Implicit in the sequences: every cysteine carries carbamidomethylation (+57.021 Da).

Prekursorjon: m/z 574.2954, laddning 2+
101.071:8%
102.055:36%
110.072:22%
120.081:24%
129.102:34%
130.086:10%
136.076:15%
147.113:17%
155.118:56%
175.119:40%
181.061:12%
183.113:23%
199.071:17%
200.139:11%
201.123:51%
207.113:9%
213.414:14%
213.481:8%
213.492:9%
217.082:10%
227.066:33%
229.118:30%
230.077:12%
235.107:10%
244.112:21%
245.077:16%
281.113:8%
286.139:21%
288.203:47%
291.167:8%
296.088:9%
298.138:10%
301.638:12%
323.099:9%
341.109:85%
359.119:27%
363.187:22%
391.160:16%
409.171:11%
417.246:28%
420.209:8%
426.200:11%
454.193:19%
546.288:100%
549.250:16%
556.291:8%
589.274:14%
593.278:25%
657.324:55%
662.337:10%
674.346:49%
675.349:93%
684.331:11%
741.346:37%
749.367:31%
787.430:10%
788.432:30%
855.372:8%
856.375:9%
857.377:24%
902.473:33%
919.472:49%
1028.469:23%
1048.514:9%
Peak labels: 147.11 is y1; 291.17 is y3; 420.21 is y4; 549.25 is y5; 662.34 is y6; 749.37 is y7; 919.47 is y9; 1048.51 is y10; 229.12 is b2; 286.14 is b3; 129.10 is y1-H2O; 130.09 is y1-NH3; 201.12 is a2; 102.06 is imm. E
First choice: VEGLSIQ(+0.98)ESGK
Probability: 0.99
Molecular formula: C48H82N12O20
Calculated mass: 1146.5768 Da
Error: -0.5 ppm
Share of listed intensity explained: 21%
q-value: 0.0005
Order not shown by the fragments: S9-G10

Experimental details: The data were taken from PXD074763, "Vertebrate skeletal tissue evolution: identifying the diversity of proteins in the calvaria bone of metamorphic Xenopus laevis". Species sampled: Xenopus laevis. Experimental condition: material: calvaria bone (frontoparietal); time: stage NF60 (metamorphic tadpole). Protease: trypsin. Spectra from Q Exactive HF-X. Where isotope peaks gave a fragment's charge, it was converted to its singly charged m/z.